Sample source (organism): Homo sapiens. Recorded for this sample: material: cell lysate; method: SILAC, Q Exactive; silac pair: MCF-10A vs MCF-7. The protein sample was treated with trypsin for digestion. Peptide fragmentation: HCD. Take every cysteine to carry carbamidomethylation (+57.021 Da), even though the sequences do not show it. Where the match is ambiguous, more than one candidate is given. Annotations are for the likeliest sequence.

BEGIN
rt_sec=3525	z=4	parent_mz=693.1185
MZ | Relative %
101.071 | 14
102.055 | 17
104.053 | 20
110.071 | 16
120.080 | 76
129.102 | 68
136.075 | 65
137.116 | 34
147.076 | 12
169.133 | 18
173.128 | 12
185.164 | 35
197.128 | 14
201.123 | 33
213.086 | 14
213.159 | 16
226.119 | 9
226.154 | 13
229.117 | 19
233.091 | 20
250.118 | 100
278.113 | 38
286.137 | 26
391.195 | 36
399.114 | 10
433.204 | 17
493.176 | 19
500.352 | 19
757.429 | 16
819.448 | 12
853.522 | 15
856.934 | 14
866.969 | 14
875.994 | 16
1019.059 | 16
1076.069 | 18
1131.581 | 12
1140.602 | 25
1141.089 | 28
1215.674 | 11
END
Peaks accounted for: 500.352 = y4, 853.522 = y7 +PQQ, 1215.674 = y10 +FNT, 819.448 = y13^2 +FFK, 875.994 = y14^2 +I, 1076.069 = y18^2, 1140.602 = y19^2 +E, 278.113 = b2 +NY, 391.195 = b3 +I, 129.102 = y1-H2O, 1131.581 = y19-H2O^2, 250.118 = a2, 185.164 = int IV-CO, 201.123 = int VE-CO, 213.159 = int IV, 226.119 = int PQ, 226.154 = int PK, 229.117 = int VE, 286.137 = int GDI, 101.071 = imm. Q, 102.055 = imm. E, 120.080 = imm. F, 136.075 = imm. Y
Peptide matches: {"NYIVEDGDIIFFKFNTPQQPKKK": "fairly high"}
Chemical formula: C130H197N31O36; Precursor error: -3.2 ppm; Explained intensity: 70%; Source protein: Obg-like ATPase 1 (OLA1, Q9NTK5); Position in protein: 374-396; Precursor neutral mass: 2768.445 Da